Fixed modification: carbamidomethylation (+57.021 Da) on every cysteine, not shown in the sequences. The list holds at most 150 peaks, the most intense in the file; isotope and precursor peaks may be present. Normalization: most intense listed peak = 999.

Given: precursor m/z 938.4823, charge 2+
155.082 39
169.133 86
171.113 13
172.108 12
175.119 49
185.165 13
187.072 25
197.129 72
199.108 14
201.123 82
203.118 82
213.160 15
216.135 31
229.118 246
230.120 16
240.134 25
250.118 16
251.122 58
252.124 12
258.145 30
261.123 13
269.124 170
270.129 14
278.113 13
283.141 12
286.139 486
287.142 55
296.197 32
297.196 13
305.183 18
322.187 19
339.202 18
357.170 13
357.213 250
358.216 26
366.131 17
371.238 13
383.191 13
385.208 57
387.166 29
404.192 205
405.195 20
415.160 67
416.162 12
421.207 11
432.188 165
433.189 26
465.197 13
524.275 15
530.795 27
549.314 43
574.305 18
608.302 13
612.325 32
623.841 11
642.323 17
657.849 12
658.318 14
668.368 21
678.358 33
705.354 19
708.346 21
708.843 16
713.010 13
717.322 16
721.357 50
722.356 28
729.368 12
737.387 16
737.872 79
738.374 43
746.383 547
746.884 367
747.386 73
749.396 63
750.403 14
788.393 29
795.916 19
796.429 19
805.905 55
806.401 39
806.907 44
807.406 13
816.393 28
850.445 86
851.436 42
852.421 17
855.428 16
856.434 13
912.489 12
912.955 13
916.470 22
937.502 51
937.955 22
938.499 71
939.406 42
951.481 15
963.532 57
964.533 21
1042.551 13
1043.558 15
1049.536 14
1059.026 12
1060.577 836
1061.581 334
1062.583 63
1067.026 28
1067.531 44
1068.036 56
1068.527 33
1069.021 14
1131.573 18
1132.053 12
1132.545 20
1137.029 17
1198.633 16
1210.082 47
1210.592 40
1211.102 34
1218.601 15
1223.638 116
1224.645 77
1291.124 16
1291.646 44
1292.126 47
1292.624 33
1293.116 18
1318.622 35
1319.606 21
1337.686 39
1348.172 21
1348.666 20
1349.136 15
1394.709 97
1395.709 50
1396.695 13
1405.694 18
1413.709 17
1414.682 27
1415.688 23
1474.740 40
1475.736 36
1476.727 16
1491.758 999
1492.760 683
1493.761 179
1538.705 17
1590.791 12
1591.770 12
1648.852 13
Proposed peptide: VEGVPGNYPLTAENLFR
Match confidence: confident
Other contenders: none
Precursor mass error: -1.4 ppm; Intensity explained: 75%; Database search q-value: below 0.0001; From protein: Uncharacterized protein aq_1627 (aq_1627, O67549); Observed mass: 1874.950 Da; Order taken from the database: V1-E2, N14-L15
What each peak is:
175.12	y1
322.19	y2
549.31	y4
678.36	y5
749.40	y6
850.45	y7
963.53	y8
1060.58	y9
530.80	y9²⁺
1223.64	y10
612.33	y10²⁺
1337.69	y11
1394.71	y12
1491.76	y13
746.38	y13²⁺
795.92	y14²⁺
229.12	b2
286.14	b3
385.21	b4
816.39	b8
1043.56	y9-NH3
1474.74	y13-NH3
737.39	y13-H2O²⁺
737.87	y13-NH3²⁺
201.12	a2
258.15	a3
357.21	a4
788.39	a8
155.08	PG internal
169.13	VP-CO internal
187.07	EG internal
197.13	VP internal
250.12	NY-CO internal
261.12	YP internal
269.12	PGN internal
278.11	NY internal
383.19	EGVP internal
432.19	PGNY internal
642.32	PGNYPL internal
230.12	b2 iso1
270.13	PGN internal iso1
287.14	b3 iso1
358.22	a4 iso1
433.19	PGNY internal iso1
738.37	y13-NH3²⁺ iso1
746.88	y13²⁺ iso1
747.39	y13²⁺ iso2
750.40	y6 iso1
964.53	y8 iso1
1061.58	y9 iso1
1062.58	y9 iso2
1224.65	y10 iso1
1395.71	y12 iso1
1475.74	y13-NH3 iso1
1476.73	y13-NH3 iso2
1492.76	y13 iso1
1493.76	y13 iso2

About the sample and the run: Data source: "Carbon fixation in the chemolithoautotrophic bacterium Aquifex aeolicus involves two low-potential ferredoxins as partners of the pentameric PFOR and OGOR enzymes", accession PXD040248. In terms of species, the sample is from Aquifex aeolicus. Sample details: strain: VF5; material: cells; medium: SME mineral medium with thiosulfate under H2/CO2; time: late exponential phase; extract: total protein extract (5% SDS), S-Trap digestion. The digestion used trypsin. MS instrument: Q Exactive | fragmentation: HCD.